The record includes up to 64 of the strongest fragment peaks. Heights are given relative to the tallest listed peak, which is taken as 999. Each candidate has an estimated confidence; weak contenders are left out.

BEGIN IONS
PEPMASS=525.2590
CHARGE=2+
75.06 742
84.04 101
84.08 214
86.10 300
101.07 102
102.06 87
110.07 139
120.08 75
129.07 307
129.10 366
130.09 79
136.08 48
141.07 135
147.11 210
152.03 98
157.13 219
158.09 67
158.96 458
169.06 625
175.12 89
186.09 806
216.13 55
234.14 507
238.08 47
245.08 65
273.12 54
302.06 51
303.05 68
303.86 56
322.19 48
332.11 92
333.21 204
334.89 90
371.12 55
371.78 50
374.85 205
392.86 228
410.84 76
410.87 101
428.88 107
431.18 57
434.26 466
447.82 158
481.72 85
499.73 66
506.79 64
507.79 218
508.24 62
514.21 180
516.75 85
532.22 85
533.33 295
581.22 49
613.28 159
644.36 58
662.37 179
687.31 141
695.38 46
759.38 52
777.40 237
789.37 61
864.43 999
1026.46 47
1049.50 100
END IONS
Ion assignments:
y1 +K	147.11
y2 +S	234.14
y3 +V	333.21
y4 +T	434.26
y5 +V	533.33
y6 +E	662.37
y7 +D	777.40
y8 +S	864.43
b2 +GQ	186.09
b3 +S	273.12
y1-H2O	129.10
y1-NH3	130.09
y2-H2O	216.13
y6-H2O	644.36
y7-H2O	759.38
b2-NH3	169.06
b4-NH3	371.12
a2	158.09
internal DE	245.08
internal SDE	332.11
internal SDEV	431.18
imm. E-H2O	84.04
imm. K-NH3	84.08
imm. Q	101.07
imm. E	102.06
Assignment: GQSDEVTVSK
Estimated confidence: 99%
Monoisotopic mass: 1048.5037 Da
Precursor mass error: -0.2 ppm
Matched intensity: 53%
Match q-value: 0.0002
From protein: Glucose/ribitol dehydrogenase family protein (sdr-1, A0A060HH82)
Location: 268-277

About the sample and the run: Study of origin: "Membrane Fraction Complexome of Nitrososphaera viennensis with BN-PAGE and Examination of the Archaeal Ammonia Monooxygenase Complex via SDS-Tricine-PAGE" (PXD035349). Source organism: Nitrososphaera viennensis EN76. Sample conditions: strain: EN76; material: membrane fraction; medium: freshwater medium with ammonium chloride and pyruvate; setting: continuous bioreactor culture; extract: n-dodecyl-beta-D-maltoside solubilised membrane proteins, gel bands. Cleaved with trypsin. Data acquired on Q Exactive HF. Multiply charged fragments may be listed at their singly charged m/z, since the data were charge-deconvoluted.